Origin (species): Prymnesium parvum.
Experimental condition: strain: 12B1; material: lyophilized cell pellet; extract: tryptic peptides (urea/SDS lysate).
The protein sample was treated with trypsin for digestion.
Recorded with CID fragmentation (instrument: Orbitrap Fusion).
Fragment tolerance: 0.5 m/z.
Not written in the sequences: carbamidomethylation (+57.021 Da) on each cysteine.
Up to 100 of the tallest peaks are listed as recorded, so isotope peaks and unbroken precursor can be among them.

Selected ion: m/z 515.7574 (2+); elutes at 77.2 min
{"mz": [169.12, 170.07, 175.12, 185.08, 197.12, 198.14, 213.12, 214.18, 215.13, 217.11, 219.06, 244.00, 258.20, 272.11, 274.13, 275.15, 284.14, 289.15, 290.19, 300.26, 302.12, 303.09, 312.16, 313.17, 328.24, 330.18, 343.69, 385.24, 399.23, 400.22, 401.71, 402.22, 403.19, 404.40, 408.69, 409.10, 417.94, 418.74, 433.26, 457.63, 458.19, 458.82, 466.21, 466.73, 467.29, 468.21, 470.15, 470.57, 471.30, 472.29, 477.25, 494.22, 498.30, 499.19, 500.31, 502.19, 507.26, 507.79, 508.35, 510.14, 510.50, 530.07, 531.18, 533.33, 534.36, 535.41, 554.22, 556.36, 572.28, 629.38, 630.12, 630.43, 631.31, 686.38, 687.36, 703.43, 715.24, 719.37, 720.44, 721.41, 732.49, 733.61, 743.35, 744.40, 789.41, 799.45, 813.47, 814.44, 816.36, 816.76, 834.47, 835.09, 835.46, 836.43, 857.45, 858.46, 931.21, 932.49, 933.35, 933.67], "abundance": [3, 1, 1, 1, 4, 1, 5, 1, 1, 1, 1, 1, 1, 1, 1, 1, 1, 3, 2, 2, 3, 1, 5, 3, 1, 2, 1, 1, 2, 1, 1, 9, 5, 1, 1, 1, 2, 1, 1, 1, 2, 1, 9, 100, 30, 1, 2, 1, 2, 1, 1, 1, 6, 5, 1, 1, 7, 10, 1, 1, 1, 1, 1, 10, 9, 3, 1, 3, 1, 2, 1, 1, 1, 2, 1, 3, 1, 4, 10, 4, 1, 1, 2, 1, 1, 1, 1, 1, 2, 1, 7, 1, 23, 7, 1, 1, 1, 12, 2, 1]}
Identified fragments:
289.15 → y2+ +NR
402.22 → y3+ +L
533.33 → y4+ +M
719.37 → y5+ +W
834.47 → y6+ +D
466.21 → y7++ +P
197.12 → b2+ +VP
312.16 → b3+ +D
498.30 → b4+ +W
816.36 → y6-H2O+
169.12 → a2+
470.15 → a4+
Ranking: {"VPDWMLNR": "99%"}
Calculated mass: 1029.5066 Da
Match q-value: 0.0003
Taxon: Prymnesium parvum
Neutral mass: 1029.500 Da
Order not shown by the fragments: N7-R8